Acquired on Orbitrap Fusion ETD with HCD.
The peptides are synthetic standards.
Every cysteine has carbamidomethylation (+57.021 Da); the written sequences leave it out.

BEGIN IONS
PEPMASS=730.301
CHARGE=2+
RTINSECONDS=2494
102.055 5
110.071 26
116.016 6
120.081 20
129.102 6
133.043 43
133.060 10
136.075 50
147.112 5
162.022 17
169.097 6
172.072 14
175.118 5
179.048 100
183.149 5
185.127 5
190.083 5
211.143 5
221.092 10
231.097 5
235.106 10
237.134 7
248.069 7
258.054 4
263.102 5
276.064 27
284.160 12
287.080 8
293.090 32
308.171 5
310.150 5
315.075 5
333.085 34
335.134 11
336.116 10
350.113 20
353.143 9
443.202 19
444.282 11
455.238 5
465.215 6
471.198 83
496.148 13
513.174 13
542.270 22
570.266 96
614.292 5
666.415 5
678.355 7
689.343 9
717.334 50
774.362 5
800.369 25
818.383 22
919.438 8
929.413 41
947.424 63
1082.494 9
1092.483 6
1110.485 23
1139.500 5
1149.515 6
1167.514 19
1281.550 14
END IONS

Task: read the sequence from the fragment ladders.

Neutral mass 1458.587 Da (precursor m/z 730.301, 2+).

y series, C-terminal residue first, counted from water plus a proton (19.018):
y1 179.048: +160.030 = C(+57.02)
y2 293.090: +114.042 = N
y3 350.113: +57.023 = G
y4 513.174: +163.061 = Y
How far from the last y ion to MH+? 946.42 = an unassigned stretch

b ladder, read from the N-terminal end, beginning with a proton (1.007):
b2 263.102: +262.095 = a gap, perhaps D + F, or M + M
b4 471.198: +208.096 = a gap, perhaps A + H
b5 570.266: +99.068 = V
b6 717.334: +147.068 = F
b7 818.383: +101.049 = T
b8 947.424: +129.041 = E
b9 1110.485: +163.061 = Y
b10 1167.514: +57.029 = G
b11 1281.550: +114.036 = N
Difference between MH+ less water and the last b ion: 160.03 = C(+57.02)

The steps fix [262.095][208.096]VFTEYGNC, where a mass stands for residues that they leave open.

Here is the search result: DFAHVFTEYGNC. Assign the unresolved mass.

Gap 262.095 -> DF (262.095)
Gap 208.096 -> AH (208.096)
Total: 1458.587 Da calculated, 1458.587 Da from the precursor.

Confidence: 99%
Annotation:
102.06	immonium E
110.07	immonium H
120.08	immonium F
133.04	immonium C(cam)
136.08	immonium Y
172.07	internal GN
179.05	y1
221.09	internal YG
231.10	internal TE
235.11	a2
237.13	internal HV
263.10	b2
276.06	y2-NH3
293.09	y2
308.17	internal AHV
333.09	y3-NH3
335.13	internal YGN
350.11	y3
443.20	a4
455.24	internal FAHV
465.22	b8-H2O²⁺
471.20	b4
496.15	y4-NH3
513.17	y4
542.27	a5
570.27	b5
689.34	a6
717.33	b6
800.37	b7-H2O
818.38	b7
919.44	a8
929.41	b8-H2O
947.42	b8
1082.49	a9
1092.48	b9-H2O
1110.49	b9
1139.50	a10
1167.51	b10
1281.55	b11